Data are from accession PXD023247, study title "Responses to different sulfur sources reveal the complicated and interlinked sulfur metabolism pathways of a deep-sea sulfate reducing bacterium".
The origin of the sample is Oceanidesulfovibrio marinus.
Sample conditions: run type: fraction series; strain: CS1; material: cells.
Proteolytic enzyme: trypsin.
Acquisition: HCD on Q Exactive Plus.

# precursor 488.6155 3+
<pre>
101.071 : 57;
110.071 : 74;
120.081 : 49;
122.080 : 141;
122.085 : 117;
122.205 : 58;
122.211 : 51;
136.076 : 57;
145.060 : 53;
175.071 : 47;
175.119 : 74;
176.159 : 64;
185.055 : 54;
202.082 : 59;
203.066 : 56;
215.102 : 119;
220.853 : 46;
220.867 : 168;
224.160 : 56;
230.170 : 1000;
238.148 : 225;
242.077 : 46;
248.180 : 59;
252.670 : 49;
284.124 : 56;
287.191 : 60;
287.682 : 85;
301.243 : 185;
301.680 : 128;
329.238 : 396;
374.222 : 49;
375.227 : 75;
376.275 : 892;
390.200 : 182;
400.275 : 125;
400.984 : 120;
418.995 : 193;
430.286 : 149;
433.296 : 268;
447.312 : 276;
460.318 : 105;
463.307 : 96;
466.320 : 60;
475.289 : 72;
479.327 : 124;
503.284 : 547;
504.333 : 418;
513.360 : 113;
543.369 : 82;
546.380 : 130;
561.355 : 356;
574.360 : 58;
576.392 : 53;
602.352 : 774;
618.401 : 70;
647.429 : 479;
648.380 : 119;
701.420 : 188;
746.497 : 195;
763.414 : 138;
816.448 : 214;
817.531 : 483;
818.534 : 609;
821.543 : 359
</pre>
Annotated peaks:
y1 +K[TMT6plex] 376.275
y2 +A 447.312
y2++ 224.160
y3 +G 504.333
y3++ 252.670
y4 +G 561.355
y5 +S 648.380
y6 +D 763.414
b1 +[TMT6plex]-C[Carbamidomethyl] 390.200
b2 +I 503.284
b3 +V 602.352
b4 +V 701.420
b5 +D 816.448
y2-NH3 430.286
a2 475.289
a3 574.360
internal-SGG 202.082
cleaved tag 230.170
Peptide call: [TMT6plex]-C[Carbamidomethyl]IVVDSGGAK[TMT6plex]
Probability correct: 0.99
Competing matches: n/a
Elemental formula: C57[13C]8H112N14[15N]2O19S | Error: +1.9 ppm | Share of listed intensity explained: 47% | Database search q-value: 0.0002 | Observed mass: 1462.825 Da